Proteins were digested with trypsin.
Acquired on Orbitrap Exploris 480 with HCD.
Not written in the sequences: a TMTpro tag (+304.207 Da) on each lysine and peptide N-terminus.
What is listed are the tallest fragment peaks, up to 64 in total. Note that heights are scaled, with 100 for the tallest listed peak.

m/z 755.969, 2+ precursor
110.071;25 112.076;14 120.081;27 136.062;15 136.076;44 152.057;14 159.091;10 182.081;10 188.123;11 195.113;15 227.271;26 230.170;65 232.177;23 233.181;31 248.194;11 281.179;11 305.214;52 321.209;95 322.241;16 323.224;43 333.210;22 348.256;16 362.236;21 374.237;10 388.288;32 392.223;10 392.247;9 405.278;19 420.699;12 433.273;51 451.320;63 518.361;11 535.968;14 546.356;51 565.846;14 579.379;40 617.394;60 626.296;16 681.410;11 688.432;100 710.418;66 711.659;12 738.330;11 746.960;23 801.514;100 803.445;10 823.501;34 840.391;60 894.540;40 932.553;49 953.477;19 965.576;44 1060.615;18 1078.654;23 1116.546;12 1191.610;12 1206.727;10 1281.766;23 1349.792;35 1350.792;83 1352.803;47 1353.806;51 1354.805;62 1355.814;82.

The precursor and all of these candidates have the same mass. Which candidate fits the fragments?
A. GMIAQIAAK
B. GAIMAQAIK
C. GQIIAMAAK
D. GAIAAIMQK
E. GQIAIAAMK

(D)
Matched b and y ions by option: 3 for A, 7 for B, 3 for C, 15 for D and 3 for E.

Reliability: 99%
What each peak is: 305.214 whole tag; 362.236 b1; 405.278 a2; 433.273 b2; 451.320 y1; 518.361 a3; 546.356 b3; 579.379 y2; 617.394 b4; 688.432 b5; 710.418 y3; 746.960 parent-H2O²⁺; 801.514 b6; 823.501 y4; 894.540 y5; 932.553 b7; 965.576 y6; 1060.615 b8; 1078.654 y7